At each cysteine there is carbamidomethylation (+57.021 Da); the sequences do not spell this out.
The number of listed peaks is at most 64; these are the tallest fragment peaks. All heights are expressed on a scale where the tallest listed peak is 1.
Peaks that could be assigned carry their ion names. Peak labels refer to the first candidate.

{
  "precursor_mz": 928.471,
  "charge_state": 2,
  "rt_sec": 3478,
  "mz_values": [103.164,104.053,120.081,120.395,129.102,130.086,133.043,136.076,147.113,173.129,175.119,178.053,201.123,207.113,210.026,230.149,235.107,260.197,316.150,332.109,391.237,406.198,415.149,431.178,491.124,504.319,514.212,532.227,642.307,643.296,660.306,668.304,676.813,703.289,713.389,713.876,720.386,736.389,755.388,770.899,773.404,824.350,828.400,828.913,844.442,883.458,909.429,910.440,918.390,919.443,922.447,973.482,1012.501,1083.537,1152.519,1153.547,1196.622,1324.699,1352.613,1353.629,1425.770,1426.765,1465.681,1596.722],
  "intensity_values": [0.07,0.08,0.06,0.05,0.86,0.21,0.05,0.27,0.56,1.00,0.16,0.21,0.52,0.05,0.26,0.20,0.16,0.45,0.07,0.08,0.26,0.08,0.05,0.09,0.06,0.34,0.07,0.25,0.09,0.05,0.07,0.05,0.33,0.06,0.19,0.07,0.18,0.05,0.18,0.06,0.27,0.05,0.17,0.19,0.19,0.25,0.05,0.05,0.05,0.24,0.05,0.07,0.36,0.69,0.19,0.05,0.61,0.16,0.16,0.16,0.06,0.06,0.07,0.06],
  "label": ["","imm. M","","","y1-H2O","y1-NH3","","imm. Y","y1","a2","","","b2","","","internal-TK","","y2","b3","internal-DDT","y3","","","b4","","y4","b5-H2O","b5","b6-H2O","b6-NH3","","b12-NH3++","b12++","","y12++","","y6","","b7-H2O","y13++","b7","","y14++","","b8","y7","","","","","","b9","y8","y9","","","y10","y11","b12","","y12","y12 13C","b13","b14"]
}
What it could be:
1) TVDDTKLAEYTDLMLK 99%
Modified residues: none
Elemental formula: C81H134N18O29S
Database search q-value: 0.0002
Source protein: Calbindin (CALB1, A0ABI7YP69)
Protein's organism: Felis catus
Neutral mass: 1854.927 Da
Stretches of unproven order: T1-V2, T11-D12

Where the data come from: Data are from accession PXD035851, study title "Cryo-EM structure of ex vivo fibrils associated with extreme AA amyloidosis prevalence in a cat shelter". Organism(s): Felis catus. Experimental condition: strain: domestic short hair; material: kidney; health: AA amyloidosis with renal failure; setting: animal shelter. The digestion used trypsin. The instrument was Q Exactive, and the fragmentation method was HCD.